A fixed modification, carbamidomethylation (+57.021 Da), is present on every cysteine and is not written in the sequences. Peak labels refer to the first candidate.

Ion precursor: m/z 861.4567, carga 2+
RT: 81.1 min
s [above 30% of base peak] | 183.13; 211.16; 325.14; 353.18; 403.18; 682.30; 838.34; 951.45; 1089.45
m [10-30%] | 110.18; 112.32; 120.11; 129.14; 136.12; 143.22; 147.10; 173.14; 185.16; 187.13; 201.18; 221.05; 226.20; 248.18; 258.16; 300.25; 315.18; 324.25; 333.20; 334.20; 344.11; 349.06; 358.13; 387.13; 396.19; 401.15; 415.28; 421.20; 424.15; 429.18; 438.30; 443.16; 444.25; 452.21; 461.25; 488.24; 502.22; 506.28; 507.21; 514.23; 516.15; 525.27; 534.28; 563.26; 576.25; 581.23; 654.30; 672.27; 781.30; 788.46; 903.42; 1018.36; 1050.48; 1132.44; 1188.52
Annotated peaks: [(147.10, "y1"), (333.20, "y3"), (461.25, "y4"), (576.25, "y5"), (788.46, "y7"), (903.42, "y8"), (452.21, "y8^2"), (1018.36, "y9"), (1089.45, "y10"), (1188.52, "y11"), (221.05, "b2"), (334.20, "b3"), (421.20, "b4"), (534.28, "b5"), (129.14, "y1-H2O"), (315.18, "y3-H2O"), (444.25, "y4-NH3"), (403.18, "b4-H2O"), (516.15, "b5-H2O"), (506.28, "a5"), (443.16, "y4-H2O or y8-H2O^2")]
Likeliest peptide: YGLSLVADDIVDQSVK
How sure: good
Modifications: none; Calculated mass: 1720.8883 Da; Mass error: +6.1 ppm; Intensity explained: 31%; Bond coverage: 12 of 15; From protein: Virion structural protein (SPN3US_0139, G5DEN2); Position in protein: 94-109; Neutral mass: 1720.899 Da; Residues whose order the peaks leave open: Y1-G2, I10-V11, S14-V15

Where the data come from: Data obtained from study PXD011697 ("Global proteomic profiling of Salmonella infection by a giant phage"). The biological source of the sample is Salmonella phage SPN3US. Sample conditions: material: cells; medium: M9CA medium with glucose. Enzyme: trypsin. Instrument used: Orbitrap Fusion Lumos. Fragment tolerance: 0.5 m/z.